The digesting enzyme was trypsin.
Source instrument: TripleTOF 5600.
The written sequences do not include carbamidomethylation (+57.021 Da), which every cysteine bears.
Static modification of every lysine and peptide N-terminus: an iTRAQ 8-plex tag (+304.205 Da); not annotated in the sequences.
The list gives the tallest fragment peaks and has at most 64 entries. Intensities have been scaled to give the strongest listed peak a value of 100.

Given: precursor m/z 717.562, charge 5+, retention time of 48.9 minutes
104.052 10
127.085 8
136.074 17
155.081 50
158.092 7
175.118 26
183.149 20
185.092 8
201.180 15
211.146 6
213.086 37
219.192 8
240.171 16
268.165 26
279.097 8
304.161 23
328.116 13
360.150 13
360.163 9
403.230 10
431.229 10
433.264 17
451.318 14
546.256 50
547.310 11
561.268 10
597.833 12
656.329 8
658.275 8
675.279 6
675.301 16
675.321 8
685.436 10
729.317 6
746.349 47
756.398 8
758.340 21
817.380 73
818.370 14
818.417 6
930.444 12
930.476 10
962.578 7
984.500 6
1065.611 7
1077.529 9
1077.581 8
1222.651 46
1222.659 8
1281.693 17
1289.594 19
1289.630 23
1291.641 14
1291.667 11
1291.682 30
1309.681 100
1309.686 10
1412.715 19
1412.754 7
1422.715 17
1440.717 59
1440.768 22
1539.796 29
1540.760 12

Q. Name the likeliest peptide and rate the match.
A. QLRPYMESMVPLPGIYDPDFIAANQEER
Certainty: secure, 99%

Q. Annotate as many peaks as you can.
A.
104.052,immonium M
127.085,internal PG-CO
136.074,immonium Y
155.081,internal PG
158.092,y1-NH3+
175.118,y1+
183.149,internal PL-CO
185.092,internal DP-CO
211.146,internal PL
213.086,internal DP
268.165,internal LPG
279.097,internal YD
304.161,y2+
328.116,internal DPD
431.229,internal PGIY
433.264,b1+
546.256,internal PGIYD
547.310,b6++
561.268,y4+
658.275,y5-NH3+
675.301,y5+
685.436,b3-NH3+
729.317,y6-NH3+
746.349,y6+
817.380,y7+
930.476,y8+
962.578,b5+
1077.529,y9+
1222.659,b7+
1281.693,a8+
1289.594,y11+
1291.682,b8-H2O+
1309.686,b8+
1422.715,b9-H2O+
1440.717,b9+
1539.796,b10+

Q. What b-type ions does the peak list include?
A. b1, b5, b6, b7, b8, b9 and b10.